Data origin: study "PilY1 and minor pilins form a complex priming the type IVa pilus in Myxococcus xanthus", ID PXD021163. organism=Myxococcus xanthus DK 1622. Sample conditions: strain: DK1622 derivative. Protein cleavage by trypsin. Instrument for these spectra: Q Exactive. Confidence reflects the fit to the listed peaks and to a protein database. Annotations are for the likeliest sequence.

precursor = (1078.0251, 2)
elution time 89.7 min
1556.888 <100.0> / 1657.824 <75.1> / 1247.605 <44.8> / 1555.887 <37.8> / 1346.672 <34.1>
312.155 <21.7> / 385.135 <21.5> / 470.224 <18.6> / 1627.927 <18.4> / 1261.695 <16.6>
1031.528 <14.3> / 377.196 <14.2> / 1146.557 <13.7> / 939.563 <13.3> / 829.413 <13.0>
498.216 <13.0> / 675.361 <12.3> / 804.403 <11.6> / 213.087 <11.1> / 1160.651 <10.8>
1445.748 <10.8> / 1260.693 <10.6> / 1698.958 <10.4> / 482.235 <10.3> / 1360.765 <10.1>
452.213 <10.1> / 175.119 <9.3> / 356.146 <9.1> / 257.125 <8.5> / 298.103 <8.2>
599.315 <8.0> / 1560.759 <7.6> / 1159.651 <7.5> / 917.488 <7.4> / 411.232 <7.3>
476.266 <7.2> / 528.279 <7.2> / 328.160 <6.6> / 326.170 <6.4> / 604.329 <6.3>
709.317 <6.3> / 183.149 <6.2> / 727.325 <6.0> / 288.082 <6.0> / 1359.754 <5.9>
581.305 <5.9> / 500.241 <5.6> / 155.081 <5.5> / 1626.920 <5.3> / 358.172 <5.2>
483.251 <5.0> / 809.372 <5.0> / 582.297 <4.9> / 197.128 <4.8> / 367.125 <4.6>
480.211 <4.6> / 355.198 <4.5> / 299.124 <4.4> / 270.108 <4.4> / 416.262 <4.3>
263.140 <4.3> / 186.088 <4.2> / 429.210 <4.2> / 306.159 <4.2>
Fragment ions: y1 175.119 | y2 306.159 | y3 377.196 | y4 476.266 | y5 604.329 | y6 675.361 | y7 804.403 | y8 917.488 | y9 1031.528 | y10 1146.557 | y11 1247.605 | y12 1346.672 | y13 1445.748 | y14 1560.759 | y15 1657.824 | y15^2 829.413 | b3 288.082 | b4 385.135 | b5 498.216 | b8 809.372 | b4-H2O 367.125 | b5-H2O 480.211 | a5 470.224 | internal GP 155.081 | internal PD 213.087 | internal DGP 270.108 | internal PDV 312.155 | internal LPD 326.170
Candidate sequences:
  DDGPLPDVVTDNLEAQVAMR: 99%
Chemical formula: C90H147N25O34S; Monoisotopic mass: 2154.0263 Da; Precursor mass error: +4.3 ppm; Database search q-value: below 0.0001; Stretches of unproven order: D1-G3
Another precursor seems to contribute: VTAGQAAPVVTGYPAILEQIR (2+), giving y3 416.262 | b6 528.279 | b7 599.315 | y8 939.563 | y10 1159.651 | y11 1260.693 | y14 1555.887 | y15 1626.920